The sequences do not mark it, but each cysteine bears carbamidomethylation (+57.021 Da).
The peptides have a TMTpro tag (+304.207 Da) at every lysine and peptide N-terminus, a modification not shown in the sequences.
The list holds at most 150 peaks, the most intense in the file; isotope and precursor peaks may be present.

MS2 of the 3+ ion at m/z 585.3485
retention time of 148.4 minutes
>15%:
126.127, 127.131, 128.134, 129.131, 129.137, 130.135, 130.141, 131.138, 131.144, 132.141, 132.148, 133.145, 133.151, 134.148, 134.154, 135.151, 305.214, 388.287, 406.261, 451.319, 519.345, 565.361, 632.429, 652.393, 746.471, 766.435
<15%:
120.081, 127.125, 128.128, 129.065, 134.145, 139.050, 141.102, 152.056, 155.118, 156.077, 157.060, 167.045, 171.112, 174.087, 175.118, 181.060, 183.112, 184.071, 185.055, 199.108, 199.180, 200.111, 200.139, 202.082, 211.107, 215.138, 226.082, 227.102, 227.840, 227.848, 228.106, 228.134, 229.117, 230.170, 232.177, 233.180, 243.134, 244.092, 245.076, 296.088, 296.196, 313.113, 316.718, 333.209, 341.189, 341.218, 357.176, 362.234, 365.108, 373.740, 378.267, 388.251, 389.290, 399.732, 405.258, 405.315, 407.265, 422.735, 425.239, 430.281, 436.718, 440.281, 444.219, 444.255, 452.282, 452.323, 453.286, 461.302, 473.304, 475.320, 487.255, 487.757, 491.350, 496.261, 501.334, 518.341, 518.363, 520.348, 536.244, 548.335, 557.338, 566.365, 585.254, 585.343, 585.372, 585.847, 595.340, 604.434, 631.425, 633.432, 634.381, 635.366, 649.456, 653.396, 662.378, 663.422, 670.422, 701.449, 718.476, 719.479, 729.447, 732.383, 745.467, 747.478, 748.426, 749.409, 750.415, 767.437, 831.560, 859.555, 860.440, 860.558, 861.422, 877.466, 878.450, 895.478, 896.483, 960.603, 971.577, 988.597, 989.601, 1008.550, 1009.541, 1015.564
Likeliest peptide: TILNLENSNK (confidence 0.99)
Modifications: only the fixed ones
Molecular formula: C64[13C]14H134N16[15N]4O24
Matched intensity: 82%
Backbone bonds with an ion: 9 of 9
From protein: Cell division cycle and apoptosis regulator protein 1 (CCAR1, Q8IX12)
Protein positions: 1068-1077
Protein's organism: Homo sapiens
Observed mass: 1753.024 Da
Order not fixed by the main ion series: none
Fragment ions: 126.127: tag reporter, 127.125: tag reporter, 127.131: tag reporter, 128.128: tag reporter, 128.134: tag reporter, 129.131: tag reporter, 129.137: tag reporter, 130.135: tag reporter, 130.141: tag reporter, 131.138: tag reporter, 131.144: tag reporter, 132.141: tag reporter, 132.148: tag reporter, 133.145: tag reporter, 133.151: tag reporter, 134.145: tag reporter, 134.148: tag reporter, 134.154: tag reporter, 135.151: tag reporter, 174.087: internal NS-CO, 184.071: internal NS-H2O, 200.139: internal LN-CO, 202.082: internal NS, 215.138: internal LE-CO, 226.082: internal EN-H2O, 228.134: internal LN, 243.134: internal LE, 244.092: internal EN, 305.214: whole tag, 341.218: internal ILN, 357.176: internal NLE, 378.267: a1, 406.261: b1, 407.265: b1 isotope, 451.319: y1, 452.323: y1 isotope, 491.350: a2, 501.334: b2-H2O, 519.345: b2, 520.348: b2 isotope, 548.335: y2-NH3, 565.361: y2, 566.365: y2 isotope, 585.343: p+++, 604.434: a3, 632.429: b3, 633.432: b3 isotope, 634.381: y3-H2O, 635.366: y3-NH3, 652.393: y3, 653.396: y3 isotope, 718.476: a4, 719.479: a4 isotope, 729.447: b4-NH3, 746.471: b4, 747.478: b4 isotope, 748.426: y4-H2O, 749.409: y4-NH3, 750.415: y4-NH3 isotope, 766.435: y4, 767.437: y4 isotope, 831.560: a5, 859.555: b5, 860.558: b5 isotope, 877.466: y5-H2O, 878.450: y5-NH3, 895.478: y5, 896.483: y5 isotope, 960.603: a6, 971.577: b6-NH3, 988.597: b6, 989.601: b6 isotope

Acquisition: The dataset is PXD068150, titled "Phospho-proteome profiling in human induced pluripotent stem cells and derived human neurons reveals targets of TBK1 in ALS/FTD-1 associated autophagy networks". The sample was obtained from Homo sapiens. Recorded for this sample: method: TMTpro 18-plex, Orbitrap HCD MS2. The digesting enzyme was trypsin. Fragmentation technique: HCD.